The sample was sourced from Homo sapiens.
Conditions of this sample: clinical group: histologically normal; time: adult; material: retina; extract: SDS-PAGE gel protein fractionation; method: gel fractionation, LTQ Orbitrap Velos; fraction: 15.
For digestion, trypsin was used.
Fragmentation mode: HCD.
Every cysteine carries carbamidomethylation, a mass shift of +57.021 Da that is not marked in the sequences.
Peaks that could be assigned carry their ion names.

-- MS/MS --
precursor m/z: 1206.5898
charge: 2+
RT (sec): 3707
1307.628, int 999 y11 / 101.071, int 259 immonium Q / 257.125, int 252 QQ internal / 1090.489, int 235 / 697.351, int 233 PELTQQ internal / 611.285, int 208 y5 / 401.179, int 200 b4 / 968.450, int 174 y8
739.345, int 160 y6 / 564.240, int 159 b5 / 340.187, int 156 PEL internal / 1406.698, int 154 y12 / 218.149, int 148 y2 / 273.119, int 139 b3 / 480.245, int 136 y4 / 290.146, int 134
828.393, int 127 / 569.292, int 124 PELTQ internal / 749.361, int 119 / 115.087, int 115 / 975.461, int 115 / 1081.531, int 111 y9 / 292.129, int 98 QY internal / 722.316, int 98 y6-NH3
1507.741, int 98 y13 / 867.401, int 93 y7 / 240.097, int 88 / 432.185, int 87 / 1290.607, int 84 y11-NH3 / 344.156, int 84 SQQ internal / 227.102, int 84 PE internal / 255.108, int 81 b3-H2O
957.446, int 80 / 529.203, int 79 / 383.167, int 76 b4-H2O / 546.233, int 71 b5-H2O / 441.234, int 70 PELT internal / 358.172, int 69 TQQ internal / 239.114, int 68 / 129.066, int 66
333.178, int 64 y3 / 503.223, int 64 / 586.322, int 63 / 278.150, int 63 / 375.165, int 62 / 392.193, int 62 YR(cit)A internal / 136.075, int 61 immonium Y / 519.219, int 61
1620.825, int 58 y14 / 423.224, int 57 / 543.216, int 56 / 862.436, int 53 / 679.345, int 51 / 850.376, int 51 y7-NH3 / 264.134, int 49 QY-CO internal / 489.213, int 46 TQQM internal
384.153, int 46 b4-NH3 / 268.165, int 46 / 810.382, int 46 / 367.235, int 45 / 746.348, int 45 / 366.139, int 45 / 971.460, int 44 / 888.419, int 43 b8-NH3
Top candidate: GSQQYR(cit)ALTVPELTQQMFDAK
Certainty: 99%
Elemental formula: C105H166N28O35S
Precursor error: -5.8 ppm
Bonds covered: 15 of 20